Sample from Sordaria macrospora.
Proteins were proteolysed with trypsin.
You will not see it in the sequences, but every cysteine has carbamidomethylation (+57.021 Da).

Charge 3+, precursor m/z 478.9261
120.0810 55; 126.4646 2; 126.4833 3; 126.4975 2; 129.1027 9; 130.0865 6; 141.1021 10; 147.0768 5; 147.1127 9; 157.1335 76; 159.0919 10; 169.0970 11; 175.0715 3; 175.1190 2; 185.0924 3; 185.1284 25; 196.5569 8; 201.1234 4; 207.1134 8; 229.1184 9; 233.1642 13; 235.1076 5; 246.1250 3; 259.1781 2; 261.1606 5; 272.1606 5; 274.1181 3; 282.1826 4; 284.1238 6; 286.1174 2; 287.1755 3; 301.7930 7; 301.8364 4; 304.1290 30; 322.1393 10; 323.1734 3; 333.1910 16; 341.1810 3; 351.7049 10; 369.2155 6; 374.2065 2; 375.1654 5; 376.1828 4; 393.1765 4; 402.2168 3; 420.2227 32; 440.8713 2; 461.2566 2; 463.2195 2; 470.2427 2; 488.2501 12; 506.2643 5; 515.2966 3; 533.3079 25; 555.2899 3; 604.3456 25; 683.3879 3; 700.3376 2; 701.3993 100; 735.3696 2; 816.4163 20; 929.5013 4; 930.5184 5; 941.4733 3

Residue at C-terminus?
Lysine (K)

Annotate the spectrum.
  147.1127 y1 +K
  333.1910 y2 +W
  420.2227 y3 +S
  533.3079 y4 +L
  604.3456 y5 +A
  701.3993 y6 +P
  816.4163 y7 +D
  929.5013 y8 +I
  185.1284 b2 +AI
  272.1606 b3 +S
  506.2643 b5 +SF
  129.1027 y1-18
  130.0865 y1-17
  402.2168 y3-18
  515.2966 y4-18
  683.3879 y6-18
  341.1810 b4-18
  488.2501 b5-18
  157.1335 a2
  141.1021 PA-28 internal
  147.0768 SS-28 internal
  169.0970 PA internal
  175.0715 SS internal
  201.1234 IS internal
  207.1134 SF-28 internal
  229.1184 ID internal
  233.1642 FI-28 internal
  235.1076 SF internal
  246.1250 SW-28 internal
  261.1606 FI internal
  274.1181 SW internal
  282.1826 PAL internal
  284.1238 DPA internal
  304.1290 SSF-18 internal
  322.1393 SSF internal
  369.2155 PALS internal
  463.2195 SFID internal
  555.2899 PALSW internal
  120.0810 Imm-F
  159.0919 Imm-W

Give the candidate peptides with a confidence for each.
AISSFIDPALSWK [secure, 99%]

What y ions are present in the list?
y1, y2, y3, y4, y5, y6, y7 and y8.

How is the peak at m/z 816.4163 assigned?
m/z 816.4163 is labelled y7, which refers to the last 7 residues (DPALSWK), charge 1+.